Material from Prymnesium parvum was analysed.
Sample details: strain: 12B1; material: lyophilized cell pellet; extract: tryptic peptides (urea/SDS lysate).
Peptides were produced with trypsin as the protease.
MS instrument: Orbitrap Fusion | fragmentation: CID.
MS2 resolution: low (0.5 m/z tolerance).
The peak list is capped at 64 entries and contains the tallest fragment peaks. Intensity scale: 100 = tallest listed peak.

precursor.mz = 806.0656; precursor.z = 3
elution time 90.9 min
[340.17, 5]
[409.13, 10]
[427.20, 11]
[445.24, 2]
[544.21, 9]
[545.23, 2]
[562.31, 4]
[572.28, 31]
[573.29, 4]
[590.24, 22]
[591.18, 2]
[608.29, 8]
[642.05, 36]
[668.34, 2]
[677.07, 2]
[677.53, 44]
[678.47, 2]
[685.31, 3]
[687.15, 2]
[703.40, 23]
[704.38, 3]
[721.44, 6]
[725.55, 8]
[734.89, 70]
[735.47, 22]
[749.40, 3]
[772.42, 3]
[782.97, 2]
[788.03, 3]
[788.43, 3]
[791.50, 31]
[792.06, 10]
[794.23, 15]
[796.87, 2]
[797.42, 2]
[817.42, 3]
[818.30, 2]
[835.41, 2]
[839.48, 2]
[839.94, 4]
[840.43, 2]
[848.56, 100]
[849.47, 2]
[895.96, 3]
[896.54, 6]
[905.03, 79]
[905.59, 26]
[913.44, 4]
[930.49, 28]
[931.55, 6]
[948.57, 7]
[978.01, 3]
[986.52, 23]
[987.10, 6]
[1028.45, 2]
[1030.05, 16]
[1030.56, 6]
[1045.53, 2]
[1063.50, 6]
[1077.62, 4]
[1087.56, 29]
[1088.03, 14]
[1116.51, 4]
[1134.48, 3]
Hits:
1. ELDSYLNIDAPTTHTTQLIDR, good
Formula: C104H166N28O38
Theoretical neutral mass: 2415.1918 Da
Precursor mass error: -7.0 ppm
Intensity explained: 72%
Protein: EF-hand domain-containing protein 1 (AB1Y20_007669, A0AB34IVV9)
Protein positions: 339-359
Protein's organism: Prymnesium parvum
Observed mass: 2415.175 Da
Order not shown by the fragments: E1-L2, P11-R21
Peaks accounted for:
b3-H2O+	340.17
b4-H2O+	427.20
b4+	445.24
b5-H2O+	590.24
b5-H2O+ isotope	591.18
b5+	608.29
y11++	642.05
y12++	677.53
b6-H2O+	703.40
b6-H2O+ isotope	704.38
b6+	721.44
y13++	734.89
y14++	791.50
b7-H2O+	817.42
b7-H2O+ isotope	818.30
b7+	835.41
y15++	848.56
y16++	905.03
b8-H2O+	930.49
b8-H2O+ isotope	931.55
b8+	948.57
y17++	986.52
y18++	1030.05
b9-H2O+	1045.53
b9+	1063.50
y19++	1087.56
b10-H2O+	1116.51
b10+	1134.48